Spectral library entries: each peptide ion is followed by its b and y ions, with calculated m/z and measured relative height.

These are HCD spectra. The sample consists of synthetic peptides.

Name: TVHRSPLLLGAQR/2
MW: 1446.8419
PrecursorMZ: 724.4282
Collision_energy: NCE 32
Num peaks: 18
175.119 100 y1
201.123 9 b2
338.182 27 b3
431.236 15 y4
452.772 19 b8^2+
494.283 42 b4
537.825 22 b10^2+
544.320 17 y5
555.841 9 y10^2+
581.315 20 b5
624.370 24 y11^2+
657.404 12 y6
791.452 14 b7
867.541 73 y8
904.536 24 b8
1017.620 26 b9
1074.642 16 b10
1273.738 25 b12

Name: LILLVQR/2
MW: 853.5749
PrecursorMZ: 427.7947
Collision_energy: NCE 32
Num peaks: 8
175.119 12 y1
227.175 29 b2
303.178 4 y2
340.259 4 b3
402.246 20 y3
515.330 29 y4
628.414 100 y5
741.498 9 y6

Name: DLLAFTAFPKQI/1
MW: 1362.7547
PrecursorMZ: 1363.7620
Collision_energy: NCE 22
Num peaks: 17
260.160 4 y2
413.239 2 b4
485.308 100 y4
560.308 4 b5
632.377 38 y5
661.356 5 b6
703.414 19 y6
732.393 26 b7
804.461 13 y7
879.461 46 b8
951.530 8 y8
976.514 2 b9
1022.567 6 y9
1104.609 6 b10
1135.651 3 y10
1232.667 40 b11
1248.735 9 y11

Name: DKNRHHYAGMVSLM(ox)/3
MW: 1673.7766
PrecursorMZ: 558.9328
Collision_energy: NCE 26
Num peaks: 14
166.053 100 y1
279.137 20 y2
366.169 5 y3
394.699 2 b6^2+
465.238 1 y4
476.231 3 b7^2+
511.749 3 b8^2+
514.273 1 b4
540.260 4 b9^2+
605.780 19 b10^2+
655.315 43 b11^2+
698.831 61 b12^2+
755.373 78 b13^2+
788.391 2 b6

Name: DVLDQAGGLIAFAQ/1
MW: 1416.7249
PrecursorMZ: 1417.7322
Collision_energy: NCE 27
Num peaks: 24
147.076 3 y1
215.103 2 b2
218.114 4 y2
328.187 4 b3
365.182 8 y3
436.219 8 y4
443.214 4 b4
549.303 8 y5
571.272 8 b5
642.309 25 b6
662.387 5 y6
699.331 8 b7
719.409 4 y7
756.352 42 b8
776.430 13 y8
847.467 7 y9
869.436 100 b9
975.526 4 y10
982.520 54 b10
1053.557 43 b11
1090.553 2 y11
1200.626 22 b12
1203.637 1 y12
1271.663 12 b13